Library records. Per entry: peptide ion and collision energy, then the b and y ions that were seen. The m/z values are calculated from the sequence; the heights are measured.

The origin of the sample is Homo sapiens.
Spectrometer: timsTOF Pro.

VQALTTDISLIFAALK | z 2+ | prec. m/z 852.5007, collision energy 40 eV
228.134=6211 = b2
299.171=10000 = b3
412.255=3999 = b4
513.303=2737 = b5
549.340=2280 = y5
662.424=1825 = y6
729.378=2211 = b7
775.508=1719 = y7
842.462=1930 = b8
862.540=2106 = y8
975.624=1333 = y9
1042.578=983 = b10
1090.651=1088 = y10
1155.662=2035 = b11
1191.698=2035 = y11
1292.746=3369 = y12
1405.830=1825 = y13
1476.867=2913 = y14

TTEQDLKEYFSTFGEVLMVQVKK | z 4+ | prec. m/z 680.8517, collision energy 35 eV
301.205=6646 = y5^2+
332.145=3750 = b3
374.276=1448 = y3
502.335=4277 = y4
565.834=5923 = y10^2+
575.231=7305 = b5
601.403=10000 = y5
628.296=2236 = b10^2+
688.315=3420 = b6
732.444=5791 = y6
845.528=2830 = y7
888.474=6514 = y15^2+
888.902=6514 = b15^2+
944.596=2896 = y8
945.452=5132 = b8
1130.660=8291 = y10
1277.729=3486 = y11
1342.616=2040 = b11
1378.776=5591 = y12

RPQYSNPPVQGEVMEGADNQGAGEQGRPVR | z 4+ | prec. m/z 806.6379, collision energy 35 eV
422.209=6914 = b7^2+
470.735=4009 = b8^2+
513.776=4194 = y10^2+
520.270=3779 = b9^2+
545.283=2766 = b4
584.299=4700 = b10^2+
612.810=5298 = b11^2+
632.315=2212 = b5
634.826=2489 = y12^2+
677.331=5806 = b12^2+
692.340=5117 = y13^2+
712.421=1060 = y6
726.865=5669 = b13^2+
727.858=2996 = y14^2+
746.358=7236 = b6
756.369=4792 = y15^2+
792.385=4148 = b14^2+
820.890=10000 = y16^2+
843.411=2120 = b7
856.907=4194 = b15^2+
886.411=5439 = y17^2+
935.945=4563 = y18^2+
1000.466=4377 = y19^2+
1028.977=5068 = y20^2+
1039.532=5117 = b9
1093.006=3179 = y21^2+
1142.540=4009 = y22^2+
1154.603=2996 = y11
1191.067=4377 = y23^2+
1353.655=1659 = b12

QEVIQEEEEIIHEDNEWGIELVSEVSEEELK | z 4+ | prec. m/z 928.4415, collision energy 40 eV
470.261=8862 = b4
598.320=8184 = b5
647.325=4773 = y5
734.357=4885 = y6
833.425=5112 = y7
962.468=7500 = y8
982.940=8408 = b16^2+
1049.500=10000 = y9
1148.568=3977 = y10

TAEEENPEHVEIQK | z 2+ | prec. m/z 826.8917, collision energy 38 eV
431.177=10000 = b4
560.220=8042 = b5
674.263=4639 = b6
979.521=6494 = y8
1093.564=7422 = y9
1222.606=8452 = y10
1265.528=5874 = b11
1351.649=3608 = y11